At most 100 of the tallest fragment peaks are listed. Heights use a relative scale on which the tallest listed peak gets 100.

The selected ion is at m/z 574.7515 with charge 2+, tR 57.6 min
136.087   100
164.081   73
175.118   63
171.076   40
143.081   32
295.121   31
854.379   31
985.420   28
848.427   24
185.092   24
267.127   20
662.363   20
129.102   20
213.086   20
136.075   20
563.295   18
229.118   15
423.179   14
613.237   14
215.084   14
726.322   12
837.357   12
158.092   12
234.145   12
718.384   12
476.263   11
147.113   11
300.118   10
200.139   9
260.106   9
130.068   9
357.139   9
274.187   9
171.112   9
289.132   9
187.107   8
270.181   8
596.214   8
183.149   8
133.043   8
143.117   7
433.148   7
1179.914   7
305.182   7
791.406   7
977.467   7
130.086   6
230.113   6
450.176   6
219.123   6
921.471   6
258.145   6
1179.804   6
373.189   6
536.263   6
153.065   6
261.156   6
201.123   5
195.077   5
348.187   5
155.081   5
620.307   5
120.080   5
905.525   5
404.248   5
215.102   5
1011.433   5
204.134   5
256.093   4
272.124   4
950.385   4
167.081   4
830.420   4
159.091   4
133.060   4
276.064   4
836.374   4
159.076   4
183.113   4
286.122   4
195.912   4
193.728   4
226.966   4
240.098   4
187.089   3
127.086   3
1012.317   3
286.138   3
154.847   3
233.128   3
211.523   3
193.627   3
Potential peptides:
* (+26.02)-HMQLYC(+57.02)DR - strong, 90%
Modifications: an acetaldehyde adduct on the N-terminus and carbamidomethylation on C6 | Calculated mass: 1147.4903 Da | Intensity explained: 46% | Backbone bonds with an ion: 6 of 7 | Protein match: DNA replication licensing factor MCM5 (MCM5, P33992) | Position in protein: 244-251 | Organism: Homo sapiens | Measured neutral mass: 1147.488 Da
Fragment assignments:
- imm. C(cam), 133.04
- imm. Y, 136.08
- a1, 136.09
- y1-NH3, 158.09
- b1, 164.08
- y1, 175.12
- internal MQ, 260.11
- a2, 267.13
- internal C(+57.02)D, 276.06
- b2, 295.12
- internal MQL, 373.19
- b3, 423.18
- y3-NH3, 433.15
- y3, 450.18
- b4, 536.26
- y4-NH3, 596.21
- y4, 613.24
- y5, 726.32
- y6-H2O, 836.37
- y6-NH3, 837.36
- y6, 854.38
- y7, 985.42

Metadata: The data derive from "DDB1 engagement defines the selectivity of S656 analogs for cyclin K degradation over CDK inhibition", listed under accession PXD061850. In terms of species, the sample is from Homo sapiens. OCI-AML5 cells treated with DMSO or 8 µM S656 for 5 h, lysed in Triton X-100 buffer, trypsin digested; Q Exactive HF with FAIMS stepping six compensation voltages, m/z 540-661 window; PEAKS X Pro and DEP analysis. Experimental condition: strain: OCI-AML5; material: cells. Proteins were digested with trypsin. Acquisition: HCD on Q Exactive HF.